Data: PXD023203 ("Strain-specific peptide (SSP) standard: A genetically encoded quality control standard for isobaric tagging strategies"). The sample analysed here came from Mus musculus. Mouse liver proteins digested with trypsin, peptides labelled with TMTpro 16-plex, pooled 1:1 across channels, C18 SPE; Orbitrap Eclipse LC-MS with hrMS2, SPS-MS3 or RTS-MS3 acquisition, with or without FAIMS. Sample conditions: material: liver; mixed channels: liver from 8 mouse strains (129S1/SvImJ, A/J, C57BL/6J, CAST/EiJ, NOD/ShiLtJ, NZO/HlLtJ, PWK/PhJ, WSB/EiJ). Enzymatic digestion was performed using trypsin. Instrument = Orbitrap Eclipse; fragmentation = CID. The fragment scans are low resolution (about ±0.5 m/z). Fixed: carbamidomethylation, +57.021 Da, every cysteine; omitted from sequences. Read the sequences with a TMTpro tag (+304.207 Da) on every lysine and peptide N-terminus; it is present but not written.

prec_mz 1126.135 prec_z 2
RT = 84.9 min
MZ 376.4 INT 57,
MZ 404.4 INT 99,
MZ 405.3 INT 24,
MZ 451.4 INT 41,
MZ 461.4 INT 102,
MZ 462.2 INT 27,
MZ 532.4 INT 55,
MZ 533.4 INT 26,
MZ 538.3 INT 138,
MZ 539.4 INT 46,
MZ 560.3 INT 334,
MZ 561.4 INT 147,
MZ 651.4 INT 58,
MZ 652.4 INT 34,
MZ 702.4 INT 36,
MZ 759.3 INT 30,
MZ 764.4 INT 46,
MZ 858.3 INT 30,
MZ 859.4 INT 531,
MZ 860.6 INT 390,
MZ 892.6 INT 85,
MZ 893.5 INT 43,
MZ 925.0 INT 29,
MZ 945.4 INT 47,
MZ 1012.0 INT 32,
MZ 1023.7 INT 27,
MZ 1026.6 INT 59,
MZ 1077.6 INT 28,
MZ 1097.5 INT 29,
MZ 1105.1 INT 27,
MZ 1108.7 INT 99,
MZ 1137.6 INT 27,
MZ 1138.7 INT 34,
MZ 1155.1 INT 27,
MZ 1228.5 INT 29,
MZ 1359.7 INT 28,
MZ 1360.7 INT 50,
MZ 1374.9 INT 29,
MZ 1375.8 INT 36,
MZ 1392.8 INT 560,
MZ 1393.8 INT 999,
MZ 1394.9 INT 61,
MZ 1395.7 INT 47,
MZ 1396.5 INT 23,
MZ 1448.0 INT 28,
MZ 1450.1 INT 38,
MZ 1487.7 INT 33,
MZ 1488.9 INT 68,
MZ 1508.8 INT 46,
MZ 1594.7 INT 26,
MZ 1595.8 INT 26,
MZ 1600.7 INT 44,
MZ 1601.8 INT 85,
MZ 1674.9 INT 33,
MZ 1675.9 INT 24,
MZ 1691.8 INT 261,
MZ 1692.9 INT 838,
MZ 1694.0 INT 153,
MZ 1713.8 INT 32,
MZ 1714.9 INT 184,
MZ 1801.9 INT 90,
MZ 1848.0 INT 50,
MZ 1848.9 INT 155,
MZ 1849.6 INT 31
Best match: VGVPSDPSANMGALISK
How sure: 0.99
Molecular formula: C86[13C]14H169N21[15N]4O30S
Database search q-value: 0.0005
Species: Mus musculus
Peak labels:
mz,ion
1392.8,y11
859.4,b6
560.3,b3
1691.8,y14
561.4,b3 iso1
538.3,y2
461.4,b2
404.4,b1
892.6,y6
1026.6,b8-NH3
651.4,y3
376.4,a1
532.4,a3
1848.0,y16
539.4,y2 iso1
764.4,y4
1600.7,b14
893.5,y6 iso1
451.4,y1
1375.8,y11-NH3
1487.7,b13
1674.9,y14-NH3
1713.8,b15
1374.9,y11-H2O
1359.7,b11
1023.7,y7
462.2,b2 iso1
1137.6,y8
1595.8,y13 iso1
1594.7,y13
405.3,b1 iso1
1675.9,y14-NH3 iso1